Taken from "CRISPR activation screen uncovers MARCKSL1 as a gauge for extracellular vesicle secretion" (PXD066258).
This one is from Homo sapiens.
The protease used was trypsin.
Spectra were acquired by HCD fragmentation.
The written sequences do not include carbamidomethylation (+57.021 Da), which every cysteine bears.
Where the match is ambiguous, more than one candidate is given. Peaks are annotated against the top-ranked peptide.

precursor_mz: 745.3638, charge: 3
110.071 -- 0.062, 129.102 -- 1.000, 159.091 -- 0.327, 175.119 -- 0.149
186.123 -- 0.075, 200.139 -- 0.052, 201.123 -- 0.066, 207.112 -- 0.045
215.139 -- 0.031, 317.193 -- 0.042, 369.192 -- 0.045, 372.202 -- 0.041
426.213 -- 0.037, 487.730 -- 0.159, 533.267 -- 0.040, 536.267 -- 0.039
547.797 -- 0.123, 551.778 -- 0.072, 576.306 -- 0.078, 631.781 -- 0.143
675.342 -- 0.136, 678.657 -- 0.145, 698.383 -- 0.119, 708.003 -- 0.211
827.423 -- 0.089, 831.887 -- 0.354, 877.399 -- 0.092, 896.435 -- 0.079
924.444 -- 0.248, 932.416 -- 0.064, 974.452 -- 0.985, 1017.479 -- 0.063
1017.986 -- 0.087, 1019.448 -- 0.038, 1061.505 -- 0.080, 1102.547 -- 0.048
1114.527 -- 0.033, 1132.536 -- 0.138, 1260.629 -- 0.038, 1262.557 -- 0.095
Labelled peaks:
175.119	y1
317.193	y3
533.267	y5
675.342	y7
877.399	y9
974.452	y10
487.730	y10^2+
1102.547	y11
551.778	y11^2+
831.887	y19^2+
924.444	y21^2+
1017.479	y22^2+
678.657	y22^3+
201.123	b2
1061.505	b12
1132.536	b13
1260.629	b14
369.192	b3-18
426.213	b4-18
1114.527	b13-18
186.123	int(GK)
200.139	int(AK)
372.202	int(WGK)
159.091	W immonium
1017.986	y22^2+ isotope
Peptide: LSWGKGSSGGSGAKPSDAASEAAR
Confidence: fairly confident
Other possibilities: none found
Mods: none
Calculated mass: 2233.0723 Da
Precursor error: -1.2 ppm
Intensity explained: 62%
Backbone bonds with an ion: 11 of 23
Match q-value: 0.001
Protein match: Eukaryotic translation initiation factor 4 gamma 1 (EIF4G1, Q04637)
Protein positions: 1091-1114
Species: Homo sapiens
Measured neutral mass: 2233.070 Da